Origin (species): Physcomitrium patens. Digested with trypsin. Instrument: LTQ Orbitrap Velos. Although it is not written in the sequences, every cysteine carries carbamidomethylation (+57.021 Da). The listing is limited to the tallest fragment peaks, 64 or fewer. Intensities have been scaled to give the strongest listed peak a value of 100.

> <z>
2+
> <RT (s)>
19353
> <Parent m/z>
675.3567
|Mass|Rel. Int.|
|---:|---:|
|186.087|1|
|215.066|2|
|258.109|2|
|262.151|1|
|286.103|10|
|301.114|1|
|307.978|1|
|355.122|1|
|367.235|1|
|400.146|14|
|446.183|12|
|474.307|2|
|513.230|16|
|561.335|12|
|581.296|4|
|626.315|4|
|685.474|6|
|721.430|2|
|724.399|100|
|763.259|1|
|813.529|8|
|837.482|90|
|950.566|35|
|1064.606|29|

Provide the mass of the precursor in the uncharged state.
1348.699 Da, i.e. (m/z − 1.00728) × 2.

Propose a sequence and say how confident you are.
1) (ac)-GDANLIYSLVSR | high, 99%

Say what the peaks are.
186.087 internal-AN
215.066 b2
258.109 a3
262.151 y2
286.103 b3
301.114 internal-DAN
400.146 b4
474.307 y4
513.230 b5
561.335 y5
626.315 b6
724.399 y6
837.482 y7
950.566 y8
1064.606 y9

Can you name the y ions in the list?
y2, y4, y5, y6, y7, y8 and y9.